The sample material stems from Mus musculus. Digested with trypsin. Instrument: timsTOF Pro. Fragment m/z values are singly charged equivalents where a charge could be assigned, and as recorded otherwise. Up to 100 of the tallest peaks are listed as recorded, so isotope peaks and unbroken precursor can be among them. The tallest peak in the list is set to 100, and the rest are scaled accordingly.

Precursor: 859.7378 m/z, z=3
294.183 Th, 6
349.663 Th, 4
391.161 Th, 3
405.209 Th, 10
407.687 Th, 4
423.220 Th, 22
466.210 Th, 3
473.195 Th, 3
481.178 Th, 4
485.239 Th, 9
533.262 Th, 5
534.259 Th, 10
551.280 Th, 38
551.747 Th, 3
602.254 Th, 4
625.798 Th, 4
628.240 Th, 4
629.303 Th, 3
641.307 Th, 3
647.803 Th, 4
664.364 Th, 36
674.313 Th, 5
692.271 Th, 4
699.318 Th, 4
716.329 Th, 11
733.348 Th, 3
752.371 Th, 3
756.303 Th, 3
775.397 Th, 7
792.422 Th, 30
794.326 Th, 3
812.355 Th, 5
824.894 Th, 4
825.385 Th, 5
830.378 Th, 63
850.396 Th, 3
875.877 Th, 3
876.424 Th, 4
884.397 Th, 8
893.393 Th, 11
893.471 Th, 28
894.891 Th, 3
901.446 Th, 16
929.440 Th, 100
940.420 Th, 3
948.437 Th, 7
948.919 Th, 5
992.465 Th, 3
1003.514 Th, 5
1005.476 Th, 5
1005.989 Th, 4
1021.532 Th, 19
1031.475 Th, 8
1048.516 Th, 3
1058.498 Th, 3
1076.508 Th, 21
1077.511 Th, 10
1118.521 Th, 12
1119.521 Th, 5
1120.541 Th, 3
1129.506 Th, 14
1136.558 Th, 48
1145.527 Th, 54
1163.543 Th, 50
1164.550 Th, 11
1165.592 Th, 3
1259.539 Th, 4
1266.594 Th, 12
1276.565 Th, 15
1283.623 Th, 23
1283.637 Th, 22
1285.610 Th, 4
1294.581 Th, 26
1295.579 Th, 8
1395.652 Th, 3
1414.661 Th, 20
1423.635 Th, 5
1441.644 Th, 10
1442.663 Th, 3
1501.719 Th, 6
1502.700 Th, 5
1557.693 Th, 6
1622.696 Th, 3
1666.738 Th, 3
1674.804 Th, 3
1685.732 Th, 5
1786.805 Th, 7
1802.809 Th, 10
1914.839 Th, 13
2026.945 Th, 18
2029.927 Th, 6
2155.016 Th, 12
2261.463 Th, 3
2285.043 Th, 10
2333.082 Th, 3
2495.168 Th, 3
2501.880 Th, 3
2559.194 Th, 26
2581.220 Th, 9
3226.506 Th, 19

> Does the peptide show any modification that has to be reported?
No.

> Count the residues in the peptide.
A total of 23 residues.

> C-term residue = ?
K, lysine.

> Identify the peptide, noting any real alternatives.
RAGAEGSSNVFSMFDQTQIQEFK (prob. 0.99)

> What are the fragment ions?
  294.183 y2
  423.220 y3
  551.280 y4
  664.364 y5
  792.422 y6
  893.471 y7
  1021.532 y8
  1136.558 y9
  1283.623 y10
  1414.661 y11
  1501.719 y12
  824.894 y13++
  485.239 b5
  629.303 b7
  716.329 b8
  830.378 b9
  929.440 b10
  1076.508 b11
  1163.543 b12
  1294.581 b13
  647.803 b13++
  1441.644 b14
  893.393 b17++
  2026.945 b19
  2155.016 b20
  405.209 y3-H2O
  533.262 y4-H2O
  534.259 y4-NH3
  775.397 y6-NH3
  1003.514 y8-H2O
  1266.594 y10-NH3
  349.663 b8-H2O++
  812.355 b9-H2O
  1058.498 b11-H2O
  1145.527 b12-H2O
  1276.565 b13-H2O
  1423.635 b14-H2O
  1666.738 b16-H2O
  884.397 b17-H2O++
  948.919 b18-NH3++
  901.446 a10
  1048.516 a11
  391.161 FDQ internal
  473.195 DQTQ internal
  481.178 SMFD internal
  1077.511 b11 iso1
  1164.550 b12 iso1
  1295.579 b13 iso1

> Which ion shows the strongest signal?
At m/z 929.440: b10, corresponding to the first 10 residues (RAGAEGSSNV), charge 1+.

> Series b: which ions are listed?
b5, b7, b8, b9, b10, b11, b12, b13, b14, b17, b19 and b20.

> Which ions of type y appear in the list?
y2, y3, y4, y5, y6, y7, y8, y9, y10, y11, y12 and y13.